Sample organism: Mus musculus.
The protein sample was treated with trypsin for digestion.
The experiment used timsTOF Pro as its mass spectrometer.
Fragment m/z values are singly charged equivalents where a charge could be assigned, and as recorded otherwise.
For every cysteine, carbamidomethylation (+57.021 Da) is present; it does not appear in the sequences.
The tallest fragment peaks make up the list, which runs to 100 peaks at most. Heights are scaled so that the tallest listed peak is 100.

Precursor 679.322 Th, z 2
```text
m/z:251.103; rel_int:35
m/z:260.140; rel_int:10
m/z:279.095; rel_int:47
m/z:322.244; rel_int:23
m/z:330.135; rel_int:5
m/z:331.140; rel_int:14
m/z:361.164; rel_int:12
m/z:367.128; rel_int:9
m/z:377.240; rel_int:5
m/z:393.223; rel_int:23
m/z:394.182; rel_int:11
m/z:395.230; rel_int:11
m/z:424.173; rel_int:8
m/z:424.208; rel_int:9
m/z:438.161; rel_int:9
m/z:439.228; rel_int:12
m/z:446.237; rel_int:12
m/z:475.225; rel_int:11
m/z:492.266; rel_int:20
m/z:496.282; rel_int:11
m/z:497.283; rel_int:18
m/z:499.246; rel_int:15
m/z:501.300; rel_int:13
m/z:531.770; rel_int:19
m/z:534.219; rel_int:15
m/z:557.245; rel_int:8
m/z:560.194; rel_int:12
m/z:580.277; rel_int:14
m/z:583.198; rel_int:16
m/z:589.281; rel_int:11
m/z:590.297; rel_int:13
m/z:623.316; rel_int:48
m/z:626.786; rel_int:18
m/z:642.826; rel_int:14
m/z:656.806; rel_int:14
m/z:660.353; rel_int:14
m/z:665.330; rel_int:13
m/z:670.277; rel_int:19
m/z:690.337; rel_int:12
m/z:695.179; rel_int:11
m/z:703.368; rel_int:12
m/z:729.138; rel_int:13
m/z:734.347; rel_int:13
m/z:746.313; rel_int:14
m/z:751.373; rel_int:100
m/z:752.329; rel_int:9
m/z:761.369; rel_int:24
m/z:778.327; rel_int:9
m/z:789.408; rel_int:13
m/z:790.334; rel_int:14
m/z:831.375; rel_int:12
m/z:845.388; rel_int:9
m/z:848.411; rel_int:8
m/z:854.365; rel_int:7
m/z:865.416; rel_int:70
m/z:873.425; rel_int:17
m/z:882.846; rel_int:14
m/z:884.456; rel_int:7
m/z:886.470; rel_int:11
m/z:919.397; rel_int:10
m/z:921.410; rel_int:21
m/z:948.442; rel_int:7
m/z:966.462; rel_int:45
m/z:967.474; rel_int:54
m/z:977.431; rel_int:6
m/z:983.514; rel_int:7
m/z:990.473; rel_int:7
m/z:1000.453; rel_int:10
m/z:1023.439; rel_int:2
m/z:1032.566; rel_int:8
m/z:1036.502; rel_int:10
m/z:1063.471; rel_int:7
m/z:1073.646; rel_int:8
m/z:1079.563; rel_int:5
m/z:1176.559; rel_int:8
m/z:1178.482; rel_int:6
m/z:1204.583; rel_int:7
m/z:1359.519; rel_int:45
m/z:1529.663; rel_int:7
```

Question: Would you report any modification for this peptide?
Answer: No.

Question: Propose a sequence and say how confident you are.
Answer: YDITNQETFAR
Match confidence: near certain, 99%

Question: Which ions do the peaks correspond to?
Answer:
ion	m/z
y3	393.223
y5	623.316
y6	751.373
y7	865.416
y8	966.462
y9	1079.563
b2	279.095
y6-NH3	734.347
y7-H2O²⁺	424.208
y8-H2O	948.442
y9-NH3²⁺	531.770
y10-H2O	1176.559
y10-NH3²⁺	589.281
b4-H2O	475.225
a2	251.103
y8 isotope	967.474